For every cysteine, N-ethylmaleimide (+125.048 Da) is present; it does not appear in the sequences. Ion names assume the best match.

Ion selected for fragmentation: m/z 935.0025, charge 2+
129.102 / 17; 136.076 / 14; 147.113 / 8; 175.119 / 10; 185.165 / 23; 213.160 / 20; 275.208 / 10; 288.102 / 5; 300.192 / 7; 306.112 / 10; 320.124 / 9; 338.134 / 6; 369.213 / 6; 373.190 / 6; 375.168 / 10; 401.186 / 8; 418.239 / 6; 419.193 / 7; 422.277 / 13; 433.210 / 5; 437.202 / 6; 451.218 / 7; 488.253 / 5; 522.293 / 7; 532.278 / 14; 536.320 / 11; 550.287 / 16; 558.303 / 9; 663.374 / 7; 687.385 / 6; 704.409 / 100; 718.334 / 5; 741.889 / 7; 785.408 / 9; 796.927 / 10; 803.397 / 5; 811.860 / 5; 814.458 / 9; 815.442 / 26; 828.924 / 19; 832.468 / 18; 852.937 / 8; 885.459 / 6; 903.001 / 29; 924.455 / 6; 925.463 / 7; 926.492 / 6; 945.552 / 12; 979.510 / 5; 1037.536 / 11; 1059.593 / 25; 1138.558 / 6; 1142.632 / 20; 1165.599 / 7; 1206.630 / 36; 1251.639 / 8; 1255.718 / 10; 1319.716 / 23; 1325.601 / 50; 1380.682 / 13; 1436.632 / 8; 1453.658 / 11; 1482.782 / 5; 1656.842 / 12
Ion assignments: 147.113 is y1 +K | 275.208 is y2 +K | 422.277 is y3 +F | 536.320 is y4 +N | 704.409 is y6 +PA | 832.468 is y7 +Q | 945.552 is y8 +I | 1059.593 is y9 +N | 1206.630 is y10 +M[+15.9949] | 1319.716 is y11 +I | 1482.782 is y12 +Y | 741.889 is y12(2+) | 785.408 is y13(2+) +S | 1656.842 is y14 +S | 828.924 is y14(2+) | 885.459 is y15(2+) +L | 213.160 is b2 +VL | 300.192 is b3 +S | 550.287 is b5 +SY | 663.374 is b6 +I | 924.455 is b8 +M[+15.9949]N | 1037.536 is b9 +I | 1165.599 is b10 +Q | 129.102 is y1-H2O | 687.385 is y6-NH3 | 815.442 is y7-NH3 | 1142.632 is y10-CH4SO | 1255.718 is y11-CH4SO | 796.927 is y14-CH4SO(2+) | 369.213 is b4-H2O | 532.278 is b5-H2O | 852.937 is b15-H2O(2+) | 185.165 is a2 | 522.293 is a5 | 903.001 is precursor-CH4SO(2+) | 926.492 is precursor-NH3(2+) | 320.124 is int SSY-H2O | 338.134 is int SSY | 375.168 is int IM[+15.9949]N | 451.218 is int LSSY | 488.253 is int IM[+15.9949]NI | 558.303 is int PANFK | 136.076 is Y immonium | 925.463 is b8 isotope
Ranking:
1) VLSSYIM[+15.9949]NIQPANFKK | 99%
Modified residues: oxidation on M7 | Formula: C85H137N21O24S | Calculated monoisotopic mass: 1867.9866 Da | Precursor mass error: +2.1 ppm | Share of listed intensity explained: 77% | Bonds covered: 14 of 15 | Precursor neutral mass: 1867.990 Da

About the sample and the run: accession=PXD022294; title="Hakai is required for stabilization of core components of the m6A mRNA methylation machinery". The analysed material came from Drosophila melanogaster. Sample conditions: strain: S2R+; material: cells; genotype: control knockdown (lacZ dsRNA). Peptides were produced with trypsin as the protease. How were the spectra acquired? On Q Exactive Plus, using HCD.